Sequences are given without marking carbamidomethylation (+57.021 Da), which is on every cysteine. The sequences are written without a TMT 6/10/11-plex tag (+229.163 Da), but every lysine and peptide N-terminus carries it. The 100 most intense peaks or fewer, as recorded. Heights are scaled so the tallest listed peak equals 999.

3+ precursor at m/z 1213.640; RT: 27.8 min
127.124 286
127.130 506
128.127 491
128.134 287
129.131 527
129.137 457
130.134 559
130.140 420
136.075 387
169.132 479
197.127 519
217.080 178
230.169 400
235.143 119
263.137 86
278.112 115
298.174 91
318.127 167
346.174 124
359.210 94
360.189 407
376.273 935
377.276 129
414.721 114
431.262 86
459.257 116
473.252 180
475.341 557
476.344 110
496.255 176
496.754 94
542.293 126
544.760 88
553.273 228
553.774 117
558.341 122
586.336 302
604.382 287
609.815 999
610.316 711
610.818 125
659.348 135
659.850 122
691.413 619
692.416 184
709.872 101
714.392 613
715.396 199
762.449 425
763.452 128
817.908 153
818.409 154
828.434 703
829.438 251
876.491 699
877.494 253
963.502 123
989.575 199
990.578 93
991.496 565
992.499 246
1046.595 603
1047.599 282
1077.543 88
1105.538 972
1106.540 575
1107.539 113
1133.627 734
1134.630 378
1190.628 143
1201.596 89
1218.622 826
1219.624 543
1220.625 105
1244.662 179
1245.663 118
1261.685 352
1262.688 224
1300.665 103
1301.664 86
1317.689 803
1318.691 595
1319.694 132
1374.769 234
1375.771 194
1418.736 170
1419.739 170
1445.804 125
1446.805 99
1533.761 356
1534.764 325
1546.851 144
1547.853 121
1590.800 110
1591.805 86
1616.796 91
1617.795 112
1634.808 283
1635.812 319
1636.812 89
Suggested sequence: ENLQNYNLVTDTPVYVTALQSGINASEVK
Probability correct: 99%
Could also be: none found
PTMs: only the fixed ones
Elemental formula: C155[13C]8H262N38[15N]2O53
Theoretical neutral mass: 3637.9245 Da
Explained intensity: 87%
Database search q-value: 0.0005
Observed mass: 3637.898 Da
Order taken from the database: P13-V16
Fragment ions: 127.124 tag reporter, 127.130 tag reporter, 128.127 tag reporter, 128.134 tag reporter, 129.131 tag reporter, 129.137 tag reporter, 130.134 tag reporter, 130.140 tag reporter, 136.075 imm Y, 169.132 internal PV-CO, 197.127 internal PV, 217.080 internal TD, 230.169 intact tag, 235.143 internal VY-CO, 263.137 internal VY, 278.112 internal NY, 298.174 internal TPV, 318.127 internal TDT, 359.210 b1, 360.189 internal PVY, 376.273 y1, 377.276 y1 M+1, 459.257 internal PVYV, 473.252 b2, 475.341 y2, 476.344 y2 M+1, 558.341 a3, 586.336 b3, 604.382 y3, 691.413 y4, 692.416 y4 M+1, 714.392 b4, 715.396 b4 M+1, 762.449 y5, 763.452 y5 M+1, 828.434 b5, 829.438 b5 M+1, 876.491 y6, 877.494 y6 M+1, 963.502 a6, 989.575 y7, 990.578 y7 M+1, 991.496 b6, 992.499 b6 M+1, 1046.595 y8, 1047.599 y8 M+1, 1077.543 a7, 1105.538 b7, 1106.540 b7 M+1, 1107.539 b7 M+2, 1133.627 y9, 1134.630 y9 M+1, 1190.628 a8, 1201.596 b8-NH3, 1218.622 b8, 1219.624 b8 M+1, 1220.625 b8 M+2, 1244.662 y10-NH3, 1245.663 y10-NH3 M+1, 1261.685 y10, 1262.688 y10 M+1, 1300.665 b9-NH3, 1301.664 b9-NH3 M+1, 1317.689 b9, 1318.691 b9 M+1, 1319.694 b9 M+2, 1374.769 y11, 1375.771 y11 M+1, 1418.736 b10, 1419.739 b10 M+1, 1445.804 y12, 1446.805 y12 M+1, 1533.761 b11, 1534.764 b11 M+1, 1546.851 y13, 1547.853 y13 M+1, 1616.796 b12-H2O, 1617.795 b12-NH3, 1634.808 b12, 1635.812 b12 M+1, 1636.812 b12 M+2

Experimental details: The sample was digested using trypsin. MS/MS fragmentation: HCD.